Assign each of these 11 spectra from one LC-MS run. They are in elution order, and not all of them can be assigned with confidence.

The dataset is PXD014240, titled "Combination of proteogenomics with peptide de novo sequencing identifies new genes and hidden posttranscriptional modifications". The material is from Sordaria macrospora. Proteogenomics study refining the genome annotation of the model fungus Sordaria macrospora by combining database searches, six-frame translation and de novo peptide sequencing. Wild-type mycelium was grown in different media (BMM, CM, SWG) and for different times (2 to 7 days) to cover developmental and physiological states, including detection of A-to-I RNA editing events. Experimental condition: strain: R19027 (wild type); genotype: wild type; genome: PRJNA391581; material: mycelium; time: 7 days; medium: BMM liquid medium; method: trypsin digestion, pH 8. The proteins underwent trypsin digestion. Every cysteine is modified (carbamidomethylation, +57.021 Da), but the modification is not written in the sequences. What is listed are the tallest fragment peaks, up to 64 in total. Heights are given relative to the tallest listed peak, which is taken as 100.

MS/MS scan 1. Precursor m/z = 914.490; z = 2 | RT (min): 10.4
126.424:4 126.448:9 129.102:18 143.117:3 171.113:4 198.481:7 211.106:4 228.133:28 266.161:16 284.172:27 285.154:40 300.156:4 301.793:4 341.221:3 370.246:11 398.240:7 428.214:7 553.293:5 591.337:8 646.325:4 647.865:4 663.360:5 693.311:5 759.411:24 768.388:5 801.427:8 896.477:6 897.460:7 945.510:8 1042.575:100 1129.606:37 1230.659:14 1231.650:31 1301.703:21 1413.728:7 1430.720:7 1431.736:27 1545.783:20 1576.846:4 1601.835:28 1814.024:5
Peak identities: 284.172 y2 | 591.337 y5 | 945.510 y8 | 1042.575 y9 | 1129.606 y10 | 1230.659 y11 | 1301.703 y12 | 1430.720 y13 | 228.133 b2 | 285.154 b3 | 398.240 b4 | 1431.736 b14 | 129.102 y1-H2O | 266.161 y2-H2O | 211.106 b2-NH3 | 768.388 b8-H2O | 1413.728 b14-H2O | 370.246 a4 | 143.117 GL-CO internal | 171.113 GL internal | 300.156 GLE internal | 428.214 QGLE internal | 646.325 PPKEGH internal
Hits:
1. VQGLEATSPPKEGHIHK (99%)
Cleavages seen: 11 of 16
Residues the ladder does not order: V1-Q2, P10-E12, G13-H14, H16-K17

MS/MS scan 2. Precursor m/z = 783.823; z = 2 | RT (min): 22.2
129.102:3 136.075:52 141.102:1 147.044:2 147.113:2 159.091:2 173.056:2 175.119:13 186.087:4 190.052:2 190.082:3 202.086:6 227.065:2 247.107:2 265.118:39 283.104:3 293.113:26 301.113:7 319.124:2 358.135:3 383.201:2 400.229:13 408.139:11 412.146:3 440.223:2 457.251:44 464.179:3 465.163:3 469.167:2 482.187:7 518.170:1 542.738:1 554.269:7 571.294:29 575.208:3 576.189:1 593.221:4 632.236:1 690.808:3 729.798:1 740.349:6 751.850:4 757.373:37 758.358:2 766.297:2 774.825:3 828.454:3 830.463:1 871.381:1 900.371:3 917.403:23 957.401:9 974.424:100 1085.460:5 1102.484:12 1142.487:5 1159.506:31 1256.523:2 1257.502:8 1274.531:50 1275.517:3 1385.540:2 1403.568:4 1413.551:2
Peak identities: 175.119 y1 | 400.229 y3 | 457.251 y4 | 571.294 y5 | 757.373 y6 | 917.403 y7 | 974.424 y8 | 1102.484 y9 | 1159.506 y10 | 1274.531 y11 | 1403.568 y12 | 293.113 b2 | 408.139 b3 | 465.163 b4 | 593.221 b5 | 383.201 y3-NH3 | 440.223 y4-NH3 | 554.269 y5-NH3 | 740.349 y6-NH3 | 900.371 y7-NH3 | 957.401 y8-NH3 | 1085.460 y9-NH3 | 1142.487 y10-NH3 | 1257.502 y11-NH3 | 575.208 b5-H2O | 576.189 b5-NH3 | 632.236 b6-H2O | 265.118 a2 | 173.056 N[Deamidated]G internal | 186.087 GQ internal | 301.113 N[Deamidated]GQ internal | 358.135 N[Deamidated]GQG internal | 136.075 immonium Y | 159.091 immonium W
Hits:
1. YEN[Deamidated]GQGCWNGPQR (99%)
Cleavages seen: 11 of 12
Residues the ladder does not order: P11-Q12

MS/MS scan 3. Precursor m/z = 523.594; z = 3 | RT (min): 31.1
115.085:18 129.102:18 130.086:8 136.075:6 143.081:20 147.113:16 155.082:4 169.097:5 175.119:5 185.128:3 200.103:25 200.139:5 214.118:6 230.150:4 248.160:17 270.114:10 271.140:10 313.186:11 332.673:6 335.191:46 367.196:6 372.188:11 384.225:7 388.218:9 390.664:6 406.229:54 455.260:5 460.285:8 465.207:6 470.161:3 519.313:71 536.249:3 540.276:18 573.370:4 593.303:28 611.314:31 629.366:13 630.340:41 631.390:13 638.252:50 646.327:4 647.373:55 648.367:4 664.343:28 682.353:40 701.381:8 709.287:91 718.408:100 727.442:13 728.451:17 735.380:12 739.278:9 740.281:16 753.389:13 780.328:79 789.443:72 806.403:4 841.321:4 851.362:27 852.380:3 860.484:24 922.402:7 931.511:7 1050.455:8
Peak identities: 147.113 y1 | 248.160 y2 | 335.191 y3 | 406.229 y4 | 519.313 y5 | 647.373 y6 | 718.408 y7 | 789.443 y8 | 860.484 y9 | 931.511 y10 | 470.161 b4 | 638.252 b6 | 709.287 b7 | 780.328 b8 | 390.664 b8 2+ | 851.362 b9 | 922.402 b10 | 1050.455 b11 | 129.102 y1-H2O | 130.086 y1-NH3 | 230.150 y2-H2O | 388.218 y4-H2O | 629.366 y6-H2O | 630.340 y6-NH3 | 701.381 y7-NH3 | 143.081 b3-H2O 2+ | 372.188 b4-H3PO4 | 540.276 b6-H3PO4 | 611.314 b7-H3PO4 | 682.353 b8-H3PO4 | 753.389 b9-H3PO4 | 169.097 PA internal | 185.128 LA internal | 200.103 AQ internal | 214.118 AAA internal | 271.140 AAQ internal | 313.186 AQL internal | 384.225 AAQL internal
Hits:
1. KSSS[Phospho]PAAAAAQLASTK (45%)
2. KS[Phospho]SSPAAAAAQLASTK (35%)
3. KSS[Phospho]SPAAAAAQLASTK (20%)

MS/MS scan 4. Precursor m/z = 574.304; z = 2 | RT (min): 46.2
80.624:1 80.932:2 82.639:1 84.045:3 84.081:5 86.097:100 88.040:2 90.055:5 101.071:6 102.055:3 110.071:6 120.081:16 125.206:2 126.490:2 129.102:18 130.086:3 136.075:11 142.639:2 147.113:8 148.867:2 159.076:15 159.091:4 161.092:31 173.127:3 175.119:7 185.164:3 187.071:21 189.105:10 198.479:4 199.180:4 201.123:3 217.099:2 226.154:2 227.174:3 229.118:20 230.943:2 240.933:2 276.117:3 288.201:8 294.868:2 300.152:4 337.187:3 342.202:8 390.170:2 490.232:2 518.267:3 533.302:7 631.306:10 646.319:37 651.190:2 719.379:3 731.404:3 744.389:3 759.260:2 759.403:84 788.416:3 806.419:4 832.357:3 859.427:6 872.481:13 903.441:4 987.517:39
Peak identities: 90.055 y1 | 161.092 y2 | 276.117 y3 | 226.154 b2 | 518.267 b4 | 646.319 b6 | 759.403 b7 | 872.481 b8 | 987.517 b9 | 337.187 b3-H2O | 731.404 a7 | 159.076 DA-CO internal | 187.071 DA internal | 199.180 LL-CO internal | 201.123 LD-CO internal | 227.174 LL internal | 229.118 LD internal | 300.152 LDA internal | 342.202 LLD internal | 631.306 PEYGAL internal | 84.045 immonium E-H2O | 84.081 immonium K-NH3 | 86.097 immonium L/I | 88.040 immonium D | 102.055 immonium E | 136.075 immonium Y
Hits:
1. KPEYGALLDAA (99%)
Cleavages seen: 7 of 10
Residues the ladder does not order: K1-P2, E3-Y4, G5-A6

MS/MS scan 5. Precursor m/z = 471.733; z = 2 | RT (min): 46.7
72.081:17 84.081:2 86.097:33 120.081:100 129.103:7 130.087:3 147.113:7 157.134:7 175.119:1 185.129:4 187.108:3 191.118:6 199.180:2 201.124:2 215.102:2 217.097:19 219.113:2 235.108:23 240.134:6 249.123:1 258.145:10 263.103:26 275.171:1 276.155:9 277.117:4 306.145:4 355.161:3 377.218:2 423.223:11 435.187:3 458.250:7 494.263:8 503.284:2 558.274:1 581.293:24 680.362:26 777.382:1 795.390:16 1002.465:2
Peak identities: 147.113 y1 | 276.155 y2 | 423.223 y3 | 494.263 y4 | 581.293 y5 | 680.362 y6 | 795.390 y7 | 263.103 b2 | 129.103 y1-H2O | 130.087 y1-NH3 | 258.145 y2-H2O | 777.382 y7-H2O | 235.108 a2 | 187.108 VS internal | 191.118 AF-CO internal | 215.102 DV internal | 219.113 AF internal | 249.123 FE-CO internal | 277.117 FE internal | 306.145 SAF internal | 435.187 SAFE internal | 72.081 immonium V | 84.081 immonium K-NH3 | 120.081 immonium F
Hits:
1. FDVSAFEK (99%)
Cleavages seen: 7 of 7
Residues the ladder does not order: none

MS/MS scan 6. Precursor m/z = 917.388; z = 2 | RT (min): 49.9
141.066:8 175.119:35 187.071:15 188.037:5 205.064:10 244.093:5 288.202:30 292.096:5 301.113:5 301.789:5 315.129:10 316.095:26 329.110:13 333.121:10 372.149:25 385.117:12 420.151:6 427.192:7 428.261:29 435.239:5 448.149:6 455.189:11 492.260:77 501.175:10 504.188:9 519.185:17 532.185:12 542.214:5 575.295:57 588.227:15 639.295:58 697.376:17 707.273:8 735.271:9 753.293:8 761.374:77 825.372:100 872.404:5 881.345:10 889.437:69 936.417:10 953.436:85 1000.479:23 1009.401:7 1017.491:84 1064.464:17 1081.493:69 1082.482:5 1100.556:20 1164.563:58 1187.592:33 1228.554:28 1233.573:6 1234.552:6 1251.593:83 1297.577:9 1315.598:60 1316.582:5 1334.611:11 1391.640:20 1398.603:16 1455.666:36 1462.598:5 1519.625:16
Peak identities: 175.119 y1 | 288.202 y2 | 639.295 y5 | 825.372 y6 | 953.436 y7 | 1081.493 y8 | 1228.554 y9 | 1315.598 y10 | 187.071 b2 | 315.129 b3 | 372.149 b4 | 519.185 b5 | 753.293 b7 | 881.345 b8 | 1009.401 b9 | 1064.464 y8-NH3 | 1297.577 y10-H2O | 455.189 b5-CH4SO | 501.175 b5-H2O | 735.271 b7-H2O | 205.064 GM[Oxidation] internal | 244.093 DQ internal | 292.096 GM[Oxidation]S internal | 301.113 DQG internal | 333.121 QGM[Oxidation] internal | 420.151 QGM[Oxidation]S internal | 448.149 DQGM[Oxidation] internal
Hits:
1. ADQGM[Oxidation]SFQQWM[Dioxidation]GMLR (45%)
2. ADQGM[Oxidation]SFQQWMGM[Dioxidation]LR (40%)

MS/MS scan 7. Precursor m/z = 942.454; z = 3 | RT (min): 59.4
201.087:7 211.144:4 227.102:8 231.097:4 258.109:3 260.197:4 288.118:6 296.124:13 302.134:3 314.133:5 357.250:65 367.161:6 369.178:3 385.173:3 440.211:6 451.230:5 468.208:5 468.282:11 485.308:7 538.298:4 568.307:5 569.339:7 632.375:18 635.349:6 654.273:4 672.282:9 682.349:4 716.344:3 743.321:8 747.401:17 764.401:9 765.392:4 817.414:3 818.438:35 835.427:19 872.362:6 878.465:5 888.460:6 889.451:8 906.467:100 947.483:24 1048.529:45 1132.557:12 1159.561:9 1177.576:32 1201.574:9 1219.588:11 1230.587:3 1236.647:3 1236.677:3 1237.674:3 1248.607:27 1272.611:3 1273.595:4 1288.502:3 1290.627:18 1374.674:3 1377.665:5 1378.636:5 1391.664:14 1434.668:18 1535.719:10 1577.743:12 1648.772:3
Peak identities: 260.197 y2 | 357.250 y3 | 485.308 y4 | 632.375 y5 | 747.401 y6 | 818.438 y7 | 947.483 y8 | 1048.529 y9 | 1177.576 y10 | 1248.607 y11 | 1377.665 y12 | 1434.668 y13 | 1535.719 y14 | 635.349 b6 | 764.401 b7 | 835.427 b8 | 906.467 b9 | 1132.557 b11 | 1219.588 b12 | 1290.627 b13 | 1391.664 b14 | 1577.743 b16 | 1648.772 b17 | 468.282 y4-NH3 | 1159.561 y10-H2O | 1230.587 y11-H2O | 817.414 b8-H2O | 888.460 b9-H2O | 889.451 b9-NH3 | 1201.574 b12-H2O | 1272.611 b13-H2O | 1273.595 b13-NH3 | 716.344 b15-NH3 2+ | 878.465 a9 | 201.087 AE internal | 211.144 PL internal | 227.102 PE internal | 231.097 ET internal | 258.109 GEA internal | 288.118 ESA internal | 296.124 PES-H2O internal | 302.134 AET internal | 314.133 PES internal | 369.178 PAEA internal | 385.173 APES internal | 440.211 PAEAA internal
Hits:
1. [Glu->pyro-Glu]-ELNKPAEAAPESATGEAETEADFQPLK (65%)

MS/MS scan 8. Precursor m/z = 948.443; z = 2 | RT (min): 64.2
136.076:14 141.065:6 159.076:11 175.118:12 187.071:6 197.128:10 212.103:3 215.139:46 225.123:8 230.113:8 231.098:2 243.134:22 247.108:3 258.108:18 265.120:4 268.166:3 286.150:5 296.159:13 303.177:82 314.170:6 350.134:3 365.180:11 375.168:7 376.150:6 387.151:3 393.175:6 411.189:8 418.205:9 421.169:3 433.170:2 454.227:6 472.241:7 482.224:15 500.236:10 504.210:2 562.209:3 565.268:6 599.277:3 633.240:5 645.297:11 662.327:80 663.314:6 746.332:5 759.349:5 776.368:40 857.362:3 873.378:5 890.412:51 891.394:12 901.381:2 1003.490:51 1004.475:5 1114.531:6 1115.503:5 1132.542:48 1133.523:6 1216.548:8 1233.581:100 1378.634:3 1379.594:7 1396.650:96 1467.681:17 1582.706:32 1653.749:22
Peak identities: 175.118 y1 | 303.177 y2 | 418.205 y3 | 565.268 y4 | 662.327 y5 | 776.368 y6 | 890.412 y7 | 1003.490 y8 | 1132.542 y9 | 1233.581 y10 | 1396.650 y11 | 1467.681 y12 | 1582.706 y13 | 1653.749 y14 | 243.134 b2 | 314.170 b3 | 500.236 b5 | 286.150 y2-NH3 | 759.349 y6-NH3 | 873.378 y7-NH3 | 1114.531 y9-H2O | 1115.503 y9-NH3 | 1378.634 y11-H2O | 225.123 b2-H2O | 296.159 b3-H2O | 411.189 b4-H2O | 482.224 b5-H2O | 645.297 b6-H2O | 746.332 b7-H2O | 1216.548 b11-H2O | 215.139 a2 | 472.241 a5 | 159.076 AN[Deamidated]-CO internal | 187.071 AN[Deamidated] internal | 212.103 NP internal | 231.098 TE internal | 247.108 YT-H2O internal | 258.108 AN[Deamidated]A internal | 265.120 YT internal | 350.134 N[Deamidated]AY internal | 421.169 AN[Deamidated]AY internal | 136.076 immonium Y
Hits:
1. EIAN[Deamidated]AYTELNNPFDQR (99%)
Cleavages seen: 14 of 15
Residues the ladder does not order: E1-I2

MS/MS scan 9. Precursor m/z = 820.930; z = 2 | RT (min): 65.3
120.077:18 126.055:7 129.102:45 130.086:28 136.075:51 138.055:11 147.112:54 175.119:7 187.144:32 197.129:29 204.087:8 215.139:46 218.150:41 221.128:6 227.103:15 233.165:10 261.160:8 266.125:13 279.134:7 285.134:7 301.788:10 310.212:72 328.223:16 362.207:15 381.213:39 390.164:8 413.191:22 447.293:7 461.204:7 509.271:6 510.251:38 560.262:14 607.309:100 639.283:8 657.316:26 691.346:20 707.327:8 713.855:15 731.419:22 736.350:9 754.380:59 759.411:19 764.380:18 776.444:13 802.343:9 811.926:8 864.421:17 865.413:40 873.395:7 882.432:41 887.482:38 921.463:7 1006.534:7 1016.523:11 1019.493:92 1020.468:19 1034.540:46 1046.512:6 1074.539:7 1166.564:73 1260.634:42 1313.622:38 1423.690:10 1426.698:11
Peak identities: 147.112 y1 | 218.150 y2 | 381.213 y3 | 510.251 y4 | 607.309 y5 | 754.380 y6 | 882.432 y7 | 1019.493 y8 | 1166.564 y9 | 1313.622 y10 | 657.316 y10 2+ | 1426.698 y11 | 713.855 y11 2+ | 764.380 y12 2+ | 215.139 b2 | 328.223 b3 | 759.411 b6 | 887.482 b7 | 1034.540 b8 | 1260.634 b10 | 1423.690 b11 | 129.102 y1-H2O | 130.086 y1-NH3 | 864.421 y7-H2O | 865.413 y7-NH3 | 197.129 b2-H2O | 310.212 b3-H2O | 1016.523 b8-H2O | 509.271 b8-NH3 2+ | 187.144 a2 | 731.419 a6 | 811.926 precursor-H2O 2+ | 227.103 PE internal | 233.165 LF-CO internal | 261.160 LF internal | 266.125 HQ internal | 285.134 FH internal | 362.207 TLF internal | 390.164 PEY internal | 413.191 FHQ internal | 461.204 PEYA internal | 560.262 FFHQ internal | 136.075 immonium Y
Hits:
1. LTLFFHQFPEYAK (99%)
Cleavages seen: 12 of 12
Residues the ladder does not order: none

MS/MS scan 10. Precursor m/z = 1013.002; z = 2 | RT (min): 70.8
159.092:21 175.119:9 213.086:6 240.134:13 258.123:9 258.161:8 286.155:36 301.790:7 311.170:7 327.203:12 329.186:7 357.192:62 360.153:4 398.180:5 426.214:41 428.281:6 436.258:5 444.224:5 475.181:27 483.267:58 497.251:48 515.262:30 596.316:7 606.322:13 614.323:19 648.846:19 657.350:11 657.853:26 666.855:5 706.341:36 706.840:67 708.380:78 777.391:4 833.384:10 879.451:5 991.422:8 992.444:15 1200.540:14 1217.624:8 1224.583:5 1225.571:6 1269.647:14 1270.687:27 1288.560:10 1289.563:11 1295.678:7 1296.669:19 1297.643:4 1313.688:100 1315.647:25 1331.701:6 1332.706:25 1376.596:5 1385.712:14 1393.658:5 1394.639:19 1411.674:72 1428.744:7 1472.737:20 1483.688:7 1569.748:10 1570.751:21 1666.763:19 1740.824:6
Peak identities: 175.119 y1 | 483.267 y5 | 708.380 y7 | 1411.674 y13 | 706.341 y13 2+ | 1569.748 y15 | 286.155 b2 | 357.192 b3 | 1200.540 y11-NH3 | 1313.688 y13-H3PO4 | 1393.658 y13-H2O | 1394.639 y13-NH3 | 657.350 y13-H3PO4 2+ | 596.316 b6-H2O | 258.161 a2 | 258.123 WA internal | 436.258 PPQL internal | 444.224 WAVS internal | 159.092 immonium W
Hits:
1. VWAVSAPPQLTS[Phospho]PQPGPGR (85%)
Cleavages seen: 7 of 18
Residues the ladder does not order: V1-W2, S5-A6, P7-S12, P13-Q14, P15-G18

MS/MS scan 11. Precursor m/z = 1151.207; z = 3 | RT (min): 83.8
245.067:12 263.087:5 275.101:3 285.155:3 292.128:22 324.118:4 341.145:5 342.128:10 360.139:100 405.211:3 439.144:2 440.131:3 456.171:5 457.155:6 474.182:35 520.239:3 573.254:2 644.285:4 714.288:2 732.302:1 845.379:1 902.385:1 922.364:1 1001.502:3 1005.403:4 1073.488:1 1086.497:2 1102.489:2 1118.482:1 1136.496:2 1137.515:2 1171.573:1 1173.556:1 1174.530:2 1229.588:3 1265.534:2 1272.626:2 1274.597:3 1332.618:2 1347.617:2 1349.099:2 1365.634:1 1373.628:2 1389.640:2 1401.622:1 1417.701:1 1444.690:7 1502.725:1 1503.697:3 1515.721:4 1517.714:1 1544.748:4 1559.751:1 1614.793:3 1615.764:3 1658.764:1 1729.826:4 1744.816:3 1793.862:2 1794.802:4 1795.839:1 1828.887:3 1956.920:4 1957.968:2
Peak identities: 263.087 y2 | 360.139 y3 | 474.182 y4 | 573.254 y5 | 644.285 y6 | 1658.764 y16 | 292.128 b2 | 405.211 b3 | 520.239 b4 | 922.364 b8 | 1136.496 b10 | 1265.534 b11 | 1793.862 b16 | 342.128 y3-H2O | 456.171 y4-H2O | 457.155 y4-NH3 | 275.101 b2-NH3 | 1005.403 b9-H2O | 1118.482 b10-H2O | 1347.617 b12-NH3 | 1174.530 b21-NH3 2+ | 285.155 AVN internal | 341.145 NPE internal
Hits:
1. YQIDGSEETIEVATTRPETMLGDTGIAVNPED (90%)
Cleavages seen: 12 of 31
Residues the ladder does not order: Y1-Q2, G5-E8, T9-I10, V12-R16, P17-I26, E31-D32